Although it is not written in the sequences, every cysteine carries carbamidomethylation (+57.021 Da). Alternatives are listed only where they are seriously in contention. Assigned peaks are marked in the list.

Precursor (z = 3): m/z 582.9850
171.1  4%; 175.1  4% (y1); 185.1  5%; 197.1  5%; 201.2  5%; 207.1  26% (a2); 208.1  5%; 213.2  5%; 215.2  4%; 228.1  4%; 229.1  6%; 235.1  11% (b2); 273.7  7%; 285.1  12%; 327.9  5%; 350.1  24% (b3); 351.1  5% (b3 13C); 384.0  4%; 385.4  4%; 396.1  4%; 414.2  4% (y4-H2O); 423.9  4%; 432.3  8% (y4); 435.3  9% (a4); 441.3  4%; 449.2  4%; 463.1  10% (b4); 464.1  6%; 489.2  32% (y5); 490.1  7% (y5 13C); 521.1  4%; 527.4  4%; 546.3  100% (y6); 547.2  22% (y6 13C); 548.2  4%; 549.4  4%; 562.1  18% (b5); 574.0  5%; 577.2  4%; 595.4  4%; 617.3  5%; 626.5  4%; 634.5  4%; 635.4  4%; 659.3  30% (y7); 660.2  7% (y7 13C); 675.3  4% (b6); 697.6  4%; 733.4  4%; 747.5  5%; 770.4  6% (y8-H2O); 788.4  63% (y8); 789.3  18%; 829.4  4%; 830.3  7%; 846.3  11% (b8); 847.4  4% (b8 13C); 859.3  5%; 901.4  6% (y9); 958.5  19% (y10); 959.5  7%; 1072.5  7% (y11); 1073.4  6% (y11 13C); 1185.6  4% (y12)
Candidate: AYDIVLNGIELGGGSIR [confident, 99%]
Share of listed intensity explained: 70%
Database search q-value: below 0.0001
Protein: Aspartate--tRNA ligase (aspS, D6GSA9)
Protein positions: 478-494
Order not fixed by the main ion series: A1-Y2, G14-I16

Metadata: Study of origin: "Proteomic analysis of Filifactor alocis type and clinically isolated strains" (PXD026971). Material from Filifactor alocis was analysed. The digestion used trypsin. MS instrument: Orbitrap Fusion | fragmentation: HCD. The fragment scans are low resolution (about ±0.5 m/z).